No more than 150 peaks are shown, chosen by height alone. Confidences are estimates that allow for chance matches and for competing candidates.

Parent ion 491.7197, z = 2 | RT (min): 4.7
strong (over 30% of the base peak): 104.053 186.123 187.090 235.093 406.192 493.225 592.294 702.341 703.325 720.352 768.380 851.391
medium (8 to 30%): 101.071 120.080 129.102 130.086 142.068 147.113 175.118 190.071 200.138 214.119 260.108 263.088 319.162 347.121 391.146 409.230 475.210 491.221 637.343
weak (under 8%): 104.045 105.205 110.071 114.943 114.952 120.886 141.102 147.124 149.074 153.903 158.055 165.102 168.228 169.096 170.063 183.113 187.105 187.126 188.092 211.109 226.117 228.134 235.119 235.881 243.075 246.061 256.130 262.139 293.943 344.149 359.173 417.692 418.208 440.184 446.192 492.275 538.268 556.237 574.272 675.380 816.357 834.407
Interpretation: MMQVSSGDK
Confidence in the match: 99%
PTMs: none
Chemical formula: C38H67N11O15S2
Theoretical neutral mass: 981.4260 Da
Mass error: -1.1 ppm
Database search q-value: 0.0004
Precursor neutral mass: 981.425 Da
Residues the ladder does not order: V4-S5
Peak annotations: 101.071 -> imm. Q | 104.053 -> imm. M | 129.102 -> y1-H2O | 130.086 -> y1-NH3 | 147.113 -> y1 | 200.138 -> int QV-CO | 228.134 -> int QV | 235.093 -> a2 | 260.108 -> int MQ | 262.139 -> y2 | 263.088 -> b2 | 319.162 -> y3 | 347.121 -> int SSGD | 359.173 -> int MQV | 391.146 -> b3 | 406.192 -> y4 | 475.210 -> y5-H2O | 592.294 -> y6 | 702.341 -> y7-H2O | 703.325 -> y7-NH3 | 720.352 -> y7 | 851.391 -> y8

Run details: Enzyme: trypsin. These spectra were measured on Orbitrap Fusion Lumos.